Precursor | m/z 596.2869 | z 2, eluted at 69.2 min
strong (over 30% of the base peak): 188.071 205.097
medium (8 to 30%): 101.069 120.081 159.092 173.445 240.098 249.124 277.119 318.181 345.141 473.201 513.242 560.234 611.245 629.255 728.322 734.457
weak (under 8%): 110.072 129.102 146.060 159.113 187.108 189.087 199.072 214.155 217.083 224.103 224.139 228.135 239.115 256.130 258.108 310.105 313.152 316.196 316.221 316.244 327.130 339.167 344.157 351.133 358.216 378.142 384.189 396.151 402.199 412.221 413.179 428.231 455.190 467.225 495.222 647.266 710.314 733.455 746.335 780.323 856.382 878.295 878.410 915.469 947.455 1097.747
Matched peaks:
205.10,y1
318.18,y2
217.08,b2
345.14,b3
473.20,b4
560.23,b5
647.27,b6
746.34,b7
428.23,y3-H2O
199.07,b2-H2O
327.13,b3-H2O
455.19,b4-H2O
629.26,b6-H2O
728.32,b7-H2O
856.38,b8-H2O
189.09,a2
344.16,int QQS
402.20,int QSSV
159.09,W immonium
Possible peptides:
- SEQQSSVQLW (confident)
Molecular formula: C51H78N14O19; Intensity explained: 33%; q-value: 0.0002; Taxon: Homo sapiens; Neutral mass: 1190.559 Da; Residues whose order the peaks leave open: S1-E2

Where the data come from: This one is from Homo sapiens. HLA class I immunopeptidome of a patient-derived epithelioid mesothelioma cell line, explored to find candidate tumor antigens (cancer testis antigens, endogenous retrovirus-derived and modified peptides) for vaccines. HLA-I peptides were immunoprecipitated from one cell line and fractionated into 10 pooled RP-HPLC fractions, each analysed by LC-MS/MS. The peptides were not produced by a protease digestion step. Spectra from Orbitrap Fusion.